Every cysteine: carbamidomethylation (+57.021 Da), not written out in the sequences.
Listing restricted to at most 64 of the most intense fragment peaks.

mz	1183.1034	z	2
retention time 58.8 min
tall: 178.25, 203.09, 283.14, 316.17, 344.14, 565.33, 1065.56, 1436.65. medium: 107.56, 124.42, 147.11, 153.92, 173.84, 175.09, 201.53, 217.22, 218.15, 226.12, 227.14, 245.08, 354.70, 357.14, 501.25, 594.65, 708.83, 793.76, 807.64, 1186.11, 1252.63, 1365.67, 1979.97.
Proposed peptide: AMLAPQGFALNWTDNAVAYLAK
Confidence: 90%
Monoisotopic mass: 2364.1936 Da
Precursor mass error: -0.6 ppm
Backbone bonds with an ion: 6 of 21
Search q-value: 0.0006
Species: Prevotella intermedia
Measured neutral mass: 2364.192 Da
Residues the ladder does not order: A1-M2, A4-W12, T13-V17, A18-L20
What each peak is: [(316.17, "b3"), (283.14, "PQG internal"), (203.09, "b2"), (565.33, "y5"), (1065.56, "y10"), (218.15, "y2"), (175.09, "a2"), (501.25, "PQGFA internal"), (147.11, "y1")]

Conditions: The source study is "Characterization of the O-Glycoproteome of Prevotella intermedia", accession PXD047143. organism=Prevotella intermedia ATCC 25611 = DSM 20706. Recorded for this sample: strain: ATCC 25611. The proteins had been digested by trypsin. Instrument: Orbitrap Fusion Lumos.